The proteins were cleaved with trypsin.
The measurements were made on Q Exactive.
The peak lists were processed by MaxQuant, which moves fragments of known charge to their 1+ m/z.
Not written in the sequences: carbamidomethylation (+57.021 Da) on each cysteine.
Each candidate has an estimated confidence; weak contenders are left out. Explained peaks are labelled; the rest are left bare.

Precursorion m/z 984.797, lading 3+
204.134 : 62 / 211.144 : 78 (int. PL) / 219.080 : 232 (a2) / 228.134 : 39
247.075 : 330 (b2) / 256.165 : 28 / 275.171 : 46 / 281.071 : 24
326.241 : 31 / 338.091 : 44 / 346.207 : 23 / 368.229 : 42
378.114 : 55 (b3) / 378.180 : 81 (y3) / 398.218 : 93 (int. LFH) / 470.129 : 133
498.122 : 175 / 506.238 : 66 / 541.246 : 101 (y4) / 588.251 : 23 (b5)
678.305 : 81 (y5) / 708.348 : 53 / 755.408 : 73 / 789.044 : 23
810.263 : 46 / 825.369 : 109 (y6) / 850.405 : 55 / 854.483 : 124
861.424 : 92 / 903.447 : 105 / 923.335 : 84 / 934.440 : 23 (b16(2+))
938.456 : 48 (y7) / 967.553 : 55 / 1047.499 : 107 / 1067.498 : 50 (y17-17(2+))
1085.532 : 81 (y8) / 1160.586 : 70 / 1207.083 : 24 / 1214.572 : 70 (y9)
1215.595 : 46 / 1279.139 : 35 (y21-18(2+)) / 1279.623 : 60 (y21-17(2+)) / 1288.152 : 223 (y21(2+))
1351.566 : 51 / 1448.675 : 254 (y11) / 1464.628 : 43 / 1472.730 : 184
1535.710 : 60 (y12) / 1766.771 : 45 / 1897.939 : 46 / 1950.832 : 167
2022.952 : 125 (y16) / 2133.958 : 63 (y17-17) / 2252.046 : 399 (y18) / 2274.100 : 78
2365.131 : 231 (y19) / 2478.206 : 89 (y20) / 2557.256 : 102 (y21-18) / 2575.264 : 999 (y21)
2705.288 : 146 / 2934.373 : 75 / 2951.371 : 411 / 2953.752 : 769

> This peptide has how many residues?
Residues: 24.

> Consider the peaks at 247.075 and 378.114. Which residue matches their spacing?
Taking the difference yields 131.039, in agreement with methionine (M), residue mass 131.040.

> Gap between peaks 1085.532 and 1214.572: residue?
Observed 129.040, residue mass 129.043, matched to glutamate (E).

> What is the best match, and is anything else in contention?
#1 DMMPLLTQKEETSPHEFLFHYCAK [firm, 99%]

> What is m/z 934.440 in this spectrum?
What appears at m/z 934.440 is b16(2+), namely the first 16 residues (DMMPLLTQKEETSPHE), charge 2+.